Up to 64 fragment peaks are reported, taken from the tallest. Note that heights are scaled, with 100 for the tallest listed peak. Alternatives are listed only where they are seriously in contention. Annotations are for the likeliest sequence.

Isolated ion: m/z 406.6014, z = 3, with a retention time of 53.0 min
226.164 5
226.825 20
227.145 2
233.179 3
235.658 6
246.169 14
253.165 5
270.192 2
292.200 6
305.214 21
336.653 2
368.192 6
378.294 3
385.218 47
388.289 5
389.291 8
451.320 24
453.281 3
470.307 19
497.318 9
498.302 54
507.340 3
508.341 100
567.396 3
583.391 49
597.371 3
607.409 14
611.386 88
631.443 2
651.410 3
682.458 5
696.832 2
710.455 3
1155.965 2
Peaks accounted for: 451.320: y1+ +K[TMTpro]; 226.164: y1++; 508.341: y2+ +G; 607.409: y3+ +V; 270.192: b2+ +LR; 385.218: b3+ +D; 498.302: b4+ +I; 611.386: b5+ +L; 710.455: b6+ +V; 253.165: b2-NH3+; 368.192: b3-NH3+; 470.307: a4+; 583.391: a5+; 682.458: a6+; 305.214: cleaved tag
Rank 1: LRDILVGK[TMTpro]
Confidence in the match: 99%
Modifications: a TMTpro tag on K8
Chemical formula: C49[13C]7H101N13[15N]2O14
Mass error: -0.3 ppm
Share of listed intensity explained: 82%
Backbone bonds with an ion: 6 of 7
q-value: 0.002
From protein: DNA-directed RNA polymerase subunit beta (rpoB, Q6MJ09)
Residues: 997-1004
Precursor neutral mass: 1216.782 Da
Order taken from the database: L1-R2

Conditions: The peptides result from digestion with trypsin. The measurements were made on Orbitrap Fusion Lumos.